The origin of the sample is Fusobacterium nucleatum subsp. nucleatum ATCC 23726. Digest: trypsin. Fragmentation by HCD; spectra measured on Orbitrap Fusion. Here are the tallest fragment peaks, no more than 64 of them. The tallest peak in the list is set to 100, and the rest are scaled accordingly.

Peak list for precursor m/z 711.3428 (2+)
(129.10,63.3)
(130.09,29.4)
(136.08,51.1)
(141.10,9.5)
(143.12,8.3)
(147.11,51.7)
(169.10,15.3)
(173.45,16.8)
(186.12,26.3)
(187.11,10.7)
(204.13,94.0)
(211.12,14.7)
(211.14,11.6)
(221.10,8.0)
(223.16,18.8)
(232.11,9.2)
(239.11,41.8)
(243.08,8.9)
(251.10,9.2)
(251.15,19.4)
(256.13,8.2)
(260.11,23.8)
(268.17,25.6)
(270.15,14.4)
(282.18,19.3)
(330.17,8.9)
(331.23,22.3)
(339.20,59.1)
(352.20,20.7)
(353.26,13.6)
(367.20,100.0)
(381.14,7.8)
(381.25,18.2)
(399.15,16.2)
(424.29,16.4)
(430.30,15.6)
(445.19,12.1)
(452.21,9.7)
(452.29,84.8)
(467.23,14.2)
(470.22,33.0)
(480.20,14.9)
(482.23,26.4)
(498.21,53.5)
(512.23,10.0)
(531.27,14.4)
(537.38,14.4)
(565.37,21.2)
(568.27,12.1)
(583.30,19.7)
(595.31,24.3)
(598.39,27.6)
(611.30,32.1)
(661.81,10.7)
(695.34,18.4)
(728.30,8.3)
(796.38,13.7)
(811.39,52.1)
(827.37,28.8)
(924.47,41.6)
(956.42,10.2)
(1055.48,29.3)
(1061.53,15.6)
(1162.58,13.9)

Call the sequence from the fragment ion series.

The precursor appears at m/z 711.3428 with charge 2+; its neutral mass is 1420.671 Da.

y series, read from the C-terminus, beginning at water plus a proton (19.018):
y1 147.11: +128.09 = K
y2 204.13: +57.02 = G
y3 367.20: +163.07 = Y
y4 482.23: +115.03 = D
y5 595.31: +113.08 = L/I
y7 811.39: +216.08 = a gap, perhaps D + T, or E + S
y8 924.47: +113.08 = L/I
y9 1061.53: +137.06 = H
y10 1162.58: +101.05 = T
The gap from the last y ion to the whole peptide (MH+) is 259.10, which corresponds to a gap, perhaps C(+57.02) + V, or M + Q

For the b series, read from the N-terminus and start from a proton (1.007):
b2 260.11: +259.10 = a gap, perhaps C(+57.02) + V, or M + Q
b4 498.21: +238.10 = a gap, perhaps H + T
b5 611.30: +113.09 = L/I
b7 827.37: +216.07 = a gap, perhaps D + T, or E + S
b9 1055.48: +228.11 = a gap, perhaps D + L/I, or E + V, or M + P
From the final b ion to the whole peptide (MH+ minus water): 348.19 = a stretch that the mass alone does not identify

Putting the steps together: [gap 259.10]THL[gap 216.07]LDYGK. This is not a full sequence. I and L are not distinguished.

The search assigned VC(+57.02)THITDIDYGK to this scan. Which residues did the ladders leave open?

259.10 Da is VC(+57.02), whose residues add up to 259.099.
216.07 Da is TD, whose residues add up to 216.075.
Whole peptide: calculated 1420.666 Da, measured 1420.671.

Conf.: secure, 99%
Fragment annotation:
y1 147.11
y2 204.13
y3 367.20
y4 482.23
y5 595.31
y7 811.39
y8 924.47
y9 1061.53
y9²⁺ 531.27
y10 1162.58
y11²⁺ 661.81
b2 260.11
b4 498.21
b5 611.30
b7 827.37
b9 1055.48
y1-H2O 129.10
y1-NH3 130.09
y2-H2O 186.12
y2-NH3 187.11
b4-H2O 480.20
a2 232.11
a4 470.22
a5 583.30
int(TH-CO) 211.12
int(TH-H2O) 221.10
int(HI-CO) 223.16
int(TH) 239.11
int(HI) 251.15
int(ITD) 330.17
int(THI) 352.20
int(C(+57.02)TH-H2O) 381.14
int(C(+57.02)TH) 399.15
int(TDID) 445.19
int(HITD) 467.23
int(C(+57.02)THI) 512.23
Imm-Y 136.08